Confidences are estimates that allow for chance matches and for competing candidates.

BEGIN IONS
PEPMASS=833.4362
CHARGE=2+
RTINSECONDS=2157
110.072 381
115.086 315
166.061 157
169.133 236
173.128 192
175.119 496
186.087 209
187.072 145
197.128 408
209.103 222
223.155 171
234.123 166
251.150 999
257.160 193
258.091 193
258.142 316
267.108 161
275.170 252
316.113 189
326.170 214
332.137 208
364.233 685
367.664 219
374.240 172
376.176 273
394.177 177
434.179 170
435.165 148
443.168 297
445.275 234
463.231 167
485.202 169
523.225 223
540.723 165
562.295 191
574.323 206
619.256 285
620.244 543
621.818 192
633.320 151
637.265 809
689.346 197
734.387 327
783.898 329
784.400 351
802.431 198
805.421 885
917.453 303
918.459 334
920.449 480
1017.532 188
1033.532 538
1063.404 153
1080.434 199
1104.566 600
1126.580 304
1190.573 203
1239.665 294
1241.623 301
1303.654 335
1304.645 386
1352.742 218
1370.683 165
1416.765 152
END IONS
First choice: VPVEHALDAPYLADR (0.99)
Modifications: none
Molecular formula: C75H116N20O23
Error: +3.4 ppm
Bonds covered: 10 of 14
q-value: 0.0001
Precursor neutral mass: 1664.858 Da
Order not fixed by the main ion series: P10-D14
Interpreted peaks: 110.072 = immonium H | 169.133 = a(2) | 175.119 = y(1) | 197.128 = b(2) | 326.170 = internal PVE | 463.231 = internal PVEH | 562.295 = b(5) | 734.387 = y(6) | 783.898 = y(14)++ | 784.400 = y(14)++ 13C | 805.421 = y(7) | 920.449 = y(8) | 1033.532 = y(9) | 1104.566 = y(10) | 1241.623 = y(11) | 1370.683 = y(12)

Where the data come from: The peptides result from digestion with trypsin. The measurements used Q Exactive as the mass spectrometer and HCD for fragmentation.